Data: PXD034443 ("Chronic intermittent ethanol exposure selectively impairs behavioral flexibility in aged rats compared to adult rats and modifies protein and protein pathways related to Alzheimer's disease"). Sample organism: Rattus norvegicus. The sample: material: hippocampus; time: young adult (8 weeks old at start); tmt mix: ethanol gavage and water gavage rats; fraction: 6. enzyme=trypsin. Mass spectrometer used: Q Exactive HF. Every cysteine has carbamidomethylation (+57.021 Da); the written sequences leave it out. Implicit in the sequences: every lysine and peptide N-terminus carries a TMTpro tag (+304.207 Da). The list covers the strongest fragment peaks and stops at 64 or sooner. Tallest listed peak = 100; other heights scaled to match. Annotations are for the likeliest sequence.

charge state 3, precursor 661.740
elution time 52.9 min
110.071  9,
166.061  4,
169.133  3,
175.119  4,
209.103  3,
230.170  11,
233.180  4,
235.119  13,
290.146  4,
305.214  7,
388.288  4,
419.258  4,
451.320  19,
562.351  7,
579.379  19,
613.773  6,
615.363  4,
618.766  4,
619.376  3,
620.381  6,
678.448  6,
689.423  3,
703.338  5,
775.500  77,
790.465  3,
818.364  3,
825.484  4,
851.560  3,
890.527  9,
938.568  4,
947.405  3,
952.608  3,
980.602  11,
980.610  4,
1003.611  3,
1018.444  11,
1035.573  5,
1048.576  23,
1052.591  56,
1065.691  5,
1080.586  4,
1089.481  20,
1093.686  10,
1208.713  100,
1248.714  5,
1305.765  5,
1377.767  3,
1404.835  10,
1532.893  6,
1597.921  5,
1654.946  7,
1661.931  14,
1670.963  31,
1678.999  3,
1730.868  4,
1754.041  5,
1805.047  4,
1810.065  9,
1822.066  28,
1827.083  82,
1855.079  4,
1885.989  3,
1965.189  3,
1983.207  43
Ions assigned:
  305.214 whole tag
  419.258 b1
  451.320 y1
  562.351 y2-NH3
  579.379 y2
  678.448 y3
  775.500 y4
  790.465 KELD internal
  851.560 b2
  890.527 y5
  952.608 a3
  980.602 b3
  1003.611 y6
  1065.691 a4
  1093.686 b4
  1208.713 b5
  1305.765 b6
  1404.835 b7
  1532.893 b8
  1983.207 prec
Matches:
  NKELDPVQK (prob. 99%)
Calculated mass: 1982.1982 Da
Matched intensity: 44%
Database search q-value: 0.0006
From protein: ATP synthase peripheral stalk subunit F6, mitochondrial (Atp5pf, P21571)
Protein's organism: Rattus norvegicus
Measured neutral mass: 1982.198 Da
Order not shown by the fragments: none